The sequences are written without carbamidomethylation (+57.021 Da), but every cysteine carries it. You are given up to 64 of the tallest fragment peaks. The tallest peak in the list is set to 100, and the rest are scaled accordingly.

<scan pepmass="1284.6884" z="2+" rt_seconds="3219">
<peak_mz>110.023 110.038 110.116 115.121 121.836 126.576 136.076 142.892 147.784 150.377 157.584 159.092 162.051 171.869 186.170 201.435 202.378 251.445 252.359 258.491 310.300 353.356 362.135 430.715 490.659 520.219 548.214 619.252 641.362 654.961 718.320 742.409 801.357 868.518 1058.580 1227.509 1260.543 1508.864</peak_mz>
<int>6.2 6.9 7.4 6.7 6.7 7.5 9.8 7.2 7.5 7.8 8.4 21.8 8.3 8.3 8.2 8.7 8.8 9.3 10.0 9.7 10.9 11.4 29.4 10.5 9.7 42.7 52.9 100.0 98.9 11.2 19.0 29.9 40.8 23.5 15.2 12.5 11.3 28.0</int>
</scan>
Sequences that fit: {"[Delta:H(2)C(2)]-YGDWAVTIQPLTDKLVTPPASAAK": "40%"}
Observed mass: 2567.362 Da
Fragment matches:
imm. Y 136.076
imm. W 159.092
b3 362.135
a4 520.219
b4 548.214
b5 619.252
y7 641.362
b6 718.320
y8 742.409
b7-H2O 801.357
y15 1508.864

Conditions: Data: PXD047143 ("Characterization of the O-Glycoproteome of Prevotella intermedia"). The analysed material came from Prevotella intermedia ATCC 25611 = DSM 20706. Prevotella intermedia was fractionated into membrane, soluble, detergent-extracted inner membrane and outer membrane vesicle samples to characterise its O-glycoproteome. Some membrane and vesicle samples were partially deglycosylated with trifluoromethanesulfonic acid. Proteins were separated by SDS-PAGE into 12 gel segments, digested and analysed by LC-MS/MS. Sample conditions: strain: ATCC 25611. Digestion: trypsin. Data were collected on Orbitrap Fusion Lumos.